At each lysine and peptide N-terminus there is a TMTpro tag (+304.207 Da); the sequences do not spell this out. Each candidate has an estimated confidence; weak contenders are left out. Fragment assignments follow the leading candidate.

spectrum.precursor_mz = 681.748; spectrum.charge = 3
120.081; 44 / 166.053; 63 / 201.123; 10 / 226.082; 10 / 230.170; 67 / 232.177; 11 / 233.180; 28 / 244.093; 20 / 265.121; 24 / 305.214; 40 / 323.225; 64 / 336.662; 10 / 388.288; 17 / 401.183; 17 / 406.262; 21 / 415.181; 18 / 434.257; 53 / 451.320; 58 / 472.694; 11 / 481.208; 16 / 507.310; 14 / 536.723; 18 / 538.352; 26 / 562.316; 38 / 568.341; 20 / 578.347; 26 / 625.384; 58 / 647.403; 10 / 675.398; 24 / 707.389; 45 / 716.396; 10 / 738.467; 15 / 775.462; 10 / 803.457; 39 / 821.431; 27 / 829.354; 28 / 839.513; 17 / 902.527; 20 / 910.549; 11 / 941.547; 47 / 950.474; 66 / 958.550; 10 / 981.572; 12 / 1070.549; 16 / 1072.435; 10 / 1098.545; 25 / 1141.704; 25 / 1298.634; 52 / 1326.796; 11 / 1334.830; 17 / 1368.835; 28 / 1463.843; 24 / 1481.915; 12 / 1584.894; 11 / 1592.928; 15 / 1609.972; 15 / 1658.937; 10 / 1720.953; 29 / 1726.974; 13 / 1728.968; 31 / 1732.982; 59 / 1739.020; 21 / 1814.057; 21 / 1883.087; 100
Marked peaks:
305.214: cleaved tag
406.262: a1
434.257: b1
451.320: y1
562.316: b2
647.403: a3
675.398: b3
775.462: a5
803.457: b5
902.527: b6
1141.704: y4
1334.830: b7
1368.835: y7
1481.915: y8
1592.928: b9
1609.972: y9
Assignment: EQLGAVKEEK [secure, 99%]
Monoisotopic mass: 2042.2193 Da; Backbone bonds with an ion: 7 of 9; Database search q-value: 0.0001; Protein match: Rho GTPase-activating protein 10 (Arhgap10, Q6Y5D8); Protein positions: 122-131; Precursor neutral mass: 2042.222 Da

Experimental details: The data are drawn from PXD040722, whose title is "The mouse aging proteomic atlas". The sample material stems from Mus musculus. Recorded for this sample: strain: C57BL/6J; genotype: wild type; mixed in run: ages 6, 15, 24 and 30 months. The proteins were cleaved with trypsin. For these measurements the instrument was Orbitrap Fusion Lumos.